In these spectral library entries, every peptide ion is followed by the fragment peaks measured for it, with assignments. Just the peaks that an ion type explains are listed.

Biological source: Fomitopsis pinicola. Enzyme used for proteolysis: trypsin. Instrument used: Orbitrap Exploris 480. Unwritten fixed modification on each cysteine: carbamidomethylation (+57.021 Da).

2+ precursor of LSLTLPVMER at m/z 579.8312
1045.571/13[y9] 958.535/17[y8] 845.455/47[y7] 744.404/20[y6] 631.322/100[y5] 397.244/16[b4-H2O]
316.165/6[y5++] 302.169/9[int SLT] 284.160/8[int SLT-H2O] 201.124/18[b2] 175.119/13[y1] 173.129/16[a2]
Probability: 99%

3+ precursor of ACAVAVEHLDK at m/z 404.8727
811.426/100[y7] 740.391/38[y6] 641.329/39[y5] 512.283/28[y4] 262.140/17[y2] 242.148/22[int AVA]
232.076/64[b2] 204.081/77[a2] 147.113/31[y1] 133.043/21[imm. C(cam)] 129.102/73[y1-H2O]
Probability: 99%

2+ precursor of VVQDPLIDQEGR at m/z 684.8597
1170.574/17[y10] 1153.552/10[y10-NH3] 1152.556/2[y10-H2O] 1042.518/28[y9] 1024.503/2[y9-H2O] 927.489/100[y8]
910.463/3[y8-NH3] 909.480/2[y8-H2O] 830.436/9[y7] 717.354/18[y6] 604.268/26[y5] 576.785/9[y10-H2O++]
489.242/16[y4] 464.250/13[y8++] 442.228/4[b4] 439.256/2[int DPLI] 361.184/2[y3] 343.163/7[int VQD]
327.202/6[b3] 324.228/2[int PLI] 244.093/25[int QD] 232.140/6[y2] 228.135/6[int VQ] 216.098/3[int QD-CO]
211.145/6[int PL] 199.144/20[b2] 183.149/5[int PL-CO] 175.119/3[y1] 171.149/43[a2]
Probability: 99%